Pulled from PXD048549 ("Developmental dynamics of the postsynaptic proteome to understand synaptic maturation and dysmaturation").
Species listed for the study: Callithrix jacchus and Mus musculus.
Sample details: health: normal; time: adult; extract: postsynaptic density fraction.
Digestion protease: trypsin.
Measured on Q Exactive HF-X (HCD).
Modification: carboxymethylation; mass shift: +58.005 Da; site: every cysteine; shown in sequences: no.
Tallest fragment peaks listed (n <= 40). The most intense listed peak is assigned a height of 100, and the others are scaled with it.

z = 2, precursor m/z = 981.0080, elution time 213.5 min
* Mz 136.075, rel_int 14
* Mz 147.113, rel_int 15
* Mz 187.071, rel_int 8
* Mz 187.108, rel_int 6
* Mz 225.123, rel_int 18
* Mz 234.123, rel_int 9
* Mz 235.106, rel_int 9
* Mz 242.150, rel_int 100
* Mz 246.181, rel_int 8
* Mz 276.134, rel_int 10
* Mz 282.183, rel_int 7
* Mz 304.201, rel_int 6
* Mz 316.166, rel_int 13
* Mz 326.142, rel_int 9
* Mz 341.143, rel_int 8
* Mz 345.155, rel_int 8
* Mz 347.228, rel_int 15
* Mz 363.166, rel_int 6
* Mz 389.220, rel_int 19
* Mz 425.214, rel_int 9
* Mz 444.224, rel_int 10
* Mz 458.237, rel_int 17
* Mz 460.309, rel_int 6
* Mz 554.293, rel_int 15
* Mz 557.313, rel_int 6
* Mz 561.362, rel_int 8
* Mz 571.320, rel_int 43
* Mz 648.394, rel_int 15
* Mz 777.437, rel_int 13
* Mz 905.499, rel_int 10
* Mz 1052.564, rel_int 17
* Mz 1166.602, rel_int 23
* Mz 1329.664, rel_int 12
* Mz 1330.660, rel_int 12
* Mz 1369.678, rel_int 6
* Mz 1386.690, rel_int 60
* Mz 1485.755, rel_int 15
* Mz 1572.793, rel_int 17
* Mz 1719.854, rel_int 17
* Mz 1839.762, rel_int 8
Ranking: {"IQFSVGYNFQESTLTVK": "almost certain, 99%"}
Mods: none
Formula: C90H137N21O28
Monoisotopic mass: 1959.9942 Da
Mass error: +3.7 ppm
Intensity explained: 77%
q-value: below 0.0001
Precursor neutral mass: 1960.001 Da
Ions assigned:
b2 242.15
y12 1386.69
y10 1166.60
b3 389.22
b2-NH3 225.12
b4-H2O 458.24
y15 1719.85
y9 1052.56
y14 1572.79
y6 648.39
y13 1485.76
y3 347.23
y1 147.11
Imm-Y 136.08
y7 777.44
y11 isotope 1330.66
y11 1329.66
y8 905.50
int. QF 276.13
int. FS 235.11
int. QFS-H2O 345.16
y2 246.18
y5 561.36
int. QFS 363.17
int. SV 187.11
b5-H2O 557.31
y4 460.31
y12-NH3 1369.68